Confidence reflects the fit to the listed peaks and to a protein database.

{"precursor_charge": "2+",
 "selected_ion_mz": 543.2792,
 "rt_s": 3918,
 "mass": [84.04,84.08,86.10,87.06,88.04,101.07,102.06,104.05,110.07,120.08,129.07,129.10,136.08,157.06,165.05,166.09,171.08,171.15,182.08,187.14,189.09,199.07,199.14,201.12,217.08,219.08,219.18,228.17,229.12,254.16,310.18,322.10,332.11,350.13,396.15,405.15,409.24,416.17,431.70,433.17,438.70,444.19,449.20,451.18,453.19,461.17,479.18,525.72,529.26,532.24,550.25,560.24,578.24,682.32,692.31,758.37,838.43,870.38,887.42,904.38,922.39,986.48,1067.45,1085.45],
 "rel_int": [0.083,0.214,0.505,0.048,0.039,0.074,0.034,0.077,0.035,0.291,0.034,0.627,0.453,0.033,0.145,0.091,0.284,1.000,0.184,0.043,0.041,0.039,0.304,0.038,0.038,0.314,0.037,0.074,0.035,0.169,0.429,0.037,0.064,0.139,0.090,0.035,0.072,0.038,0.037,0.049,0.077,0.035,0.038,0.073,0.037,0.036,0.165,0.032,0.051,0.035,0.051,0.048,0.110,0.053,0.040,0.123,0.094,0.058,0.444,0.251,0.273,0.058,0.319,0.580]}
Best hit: VVESDFVKY [firm, 99%]
Monoisotopic mass: 1084.5441 Da; Precursor error: -0.2 ppm; Intensity explained: 44%; Bond coverage: 6 of 8; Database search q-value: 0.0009; Protein match: Gasdermin-E (GSDME, O60443); Location: 72-80; Organism: Homo sapiens
Assignments: imm. E-18 (84.04) | imm. K-17 (84.08) | imm. D (88.04) | imm. E (102.06) | imm. F (120.08) | imm. Y (136.08) | a2 (171.15) | y1 (182.08) | b2 (199.14) | y2 (310.18) | internal ESD (332.11) | internal SDF (350.13) | y3 (409.24) | internal SDFV (449.20) | internal ESDF (479.18) | y6 (758.37) | y7-17 (870.38) | y7 (887.42) | y8 (986.48)

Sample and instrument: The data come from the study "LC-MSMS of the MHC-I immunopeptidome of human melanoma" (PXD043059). Source species: Homo sapiens. The sample: extract: MHC class I immunoprecipitated peptides. Measurement was carried out with no protease digestion. Instrument of acquisition: orbitrap.